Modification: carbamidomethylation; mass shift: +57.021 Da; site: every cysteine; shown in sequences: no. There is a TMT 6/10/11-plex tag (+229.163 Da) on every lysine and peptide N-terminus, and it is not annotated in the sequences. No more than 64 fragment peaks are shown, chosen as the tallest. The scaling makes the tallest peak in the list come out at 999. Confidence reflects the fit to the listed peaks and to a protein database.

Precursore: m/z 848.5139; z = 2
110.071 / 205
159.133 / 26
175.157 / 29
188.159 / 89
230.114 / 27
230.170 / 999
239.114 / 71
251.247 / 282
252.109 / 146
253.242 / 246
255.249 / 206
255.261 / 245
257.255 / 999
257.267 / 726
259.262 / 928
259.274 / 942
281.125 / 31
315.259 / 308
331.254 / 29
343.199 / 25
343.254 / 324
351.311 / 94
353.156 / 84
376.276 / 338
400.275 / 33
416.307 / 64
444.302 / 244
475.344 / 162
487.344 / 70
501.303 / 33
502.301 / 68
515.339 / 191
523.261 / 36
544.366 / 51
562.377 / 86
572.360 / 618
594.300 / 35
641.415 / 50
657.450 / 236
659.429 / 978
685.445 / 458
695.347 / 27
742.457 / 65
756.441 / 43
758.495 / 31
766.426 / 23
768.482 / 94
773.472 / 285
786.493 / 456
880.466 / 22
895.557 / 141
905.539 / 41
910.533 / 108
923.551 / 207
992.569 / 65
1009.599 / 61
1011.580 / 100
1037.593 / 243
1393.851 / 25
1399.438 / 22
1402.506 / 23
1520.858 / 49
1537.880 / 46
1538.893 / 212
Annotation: 376.28 = y(1) +K, 475.34 = y(2) +V, 562.38 = y(3) +S, 659.43 = y(4) +P, 773.47 = y(5) +N, 910.53 = y(6) +H, 1011.58 = y(7) +T, 343.25 = b(1) +L, 444.30 = b(2) +T, 515.34 = b(3) +A, 572.36 = b(4) +G, 685.45 = b(5) +I, 786.49 = b(6) +T, 923.55 = b(7) +H, 1037.59 = b(8) +N, 544.37 = y(3)-H2O, 641.42 = y(4)-H2O, 756.44 = y(5)-NH3, 768.48 = b(6)-H2O, 905.54 = b(7)-H2O, 315.26 = a(1), 416.31 = a(2), 487.34 = a(3), 657.45 = a(5), 758.50 = a(6), 895.56 = a(7), 1009.60 = a(8), 230.11 = internal-TAG, 239.11 = internal-TH, 252.11 = internal-HN, 343.20 = internal-TAGI, 353.16 = internal-THN, 110.07 = imm H, 230.17 = tag ion
Call: LTAGITHNPSVK [highly likely]
PTMs: only the fixed ones
Chemical formula: C70[13C]8H132N18[15N]2O21
Theoretical neutral mass: 1695.0085 Da
Precursor error: +2.8 ppm
Share of listed intensity explained: 57%
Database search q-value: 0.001
Protein: Vitellinogen open beta-sheet domain-containing protein (MGAL_10B011716, A0A8B6HL13)
Residues: 1337-1348
Precursor neutral mass: 1695.013 Da

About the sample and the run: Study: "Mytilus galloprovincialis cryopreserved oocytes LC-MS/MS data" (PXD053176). Derived from Mytilus galloprovincialis. Sample details: material: oocytes; multiplexed conditions: seawater control, DMSO 1.5 M, ethylene glycol 1.5 M, each cryoprotectant with flash freezing or monitored slow freezing; fraction: 7. Enzyme used for proteolysis: trypsin. Note that the instrument was LTQ Orbitrap Elite.